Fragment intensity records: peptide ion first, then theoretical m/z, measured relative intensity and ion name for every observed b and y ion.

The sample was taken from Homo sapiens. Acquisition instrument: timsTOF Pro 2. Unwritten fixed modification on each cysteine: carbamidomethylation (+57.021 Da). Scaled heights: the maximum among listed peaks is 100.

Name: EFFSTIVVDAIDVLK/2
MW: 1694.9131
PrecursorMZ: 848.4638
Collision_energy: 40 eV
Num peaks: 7
277.118 54 b2
658.413 100 y6
773.440 78 y7
872.509 98 y8
971.577 44 y9
1084.661 19 y10
1272.741 20 y12

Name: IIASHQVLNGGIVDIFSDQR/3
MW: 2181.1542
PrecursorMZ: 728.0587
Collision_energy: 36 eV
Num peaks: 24
303.178 21 y2
375.219 23 b7²⁺
383.198 38 y6²⁺
418.204 21 y3
488.782 22 b9²⁺
490.246 14 y8²⁺
505.237 15 y4
522.303 15 b5
545.804 61 b11²⁺
575.299 13 y10²⁺
650.362 33 b6
652.305 66 y5
749.430 19 b7
765.389 42 y6
862.515 7 b8
880.416 100 y7
940.499 6 b18²⁺
979.484 82 y8
1033.579 13 b10
1090.600 31 b11
1092.568 18 y9
1203.684 38 b12
1206.611 19 y11
1320.654 15 y12

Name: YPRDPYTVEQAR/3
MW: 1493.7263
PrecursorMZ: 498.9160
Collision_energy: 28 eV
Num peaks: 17
301.666 24 y5²⁺
374.215 74 y3
433.722 58 y7²⁺
482.248 7 y8²⁺
503.257 100 y4
532.251 33 b4
602.326 85 y5
617.812 16 y10²⁺
629.304 27 b5
666.339 27 y11²⁺
703.373 70 y6
792.367 35 b6
866.437 28 y7
893.415 15 b7
963.489 16 y8
1078.516 45 y9
1121.526 14 b9

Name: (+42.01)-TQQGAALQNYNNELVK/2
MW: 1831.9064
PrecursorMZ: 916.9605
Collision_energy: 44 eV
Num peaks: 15
400.183 38 b3
457.204 100 b4
528.241 19 b5
599.278 91 b6
712.362 75 b7
716.394 56 y6
879.457 36 y7
993.500 55 y8
1117.527 41 b10
1121.559 56 y9
1234.643 81 y10
1305.680 70 y11
1376.717 53 y12
1433.738 64 y13
1474.656 33 b13

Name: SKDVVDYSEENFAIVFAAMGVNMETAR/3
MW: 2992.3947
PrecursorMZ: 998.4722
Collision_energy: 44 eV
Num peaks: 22
347.204 72 y3
476.246 84 y4
512.235 63 b9²⁺
529.298 37 b5
607.287 37 y5
707.312 63 b12²⁺
721.330 45 y6
742.831 32 b13²⁺
799.373 42 b14²⁺
807.388 16 b7
820.398 29 y7
877.420 88 y8
1008.460 32 y9
1079.497 49 y10
1087.509 59 b20²⁺
1137.043 58 b21²⁺
1150.534 14 y11
1152.505 13 b10
1266.548 29 b11
1297.603 87 y12
1396.671 30 y13
1484.654 100 b13

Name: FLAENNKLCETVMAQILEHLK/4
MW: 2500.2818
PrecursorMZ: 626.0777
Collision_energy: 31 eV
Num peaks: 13
260.197 61 y2
332.197 23 b3
397.256 58 y3
461.239 34 b4
465.756 100 b8²⁺
541.805 35 y9²⁺
575.282 19 b5
639.382 20 y5
752.466 46 y6
880.525 28 y7
951.562 26 y8
1082.603 9 y9
1419.694 30 b12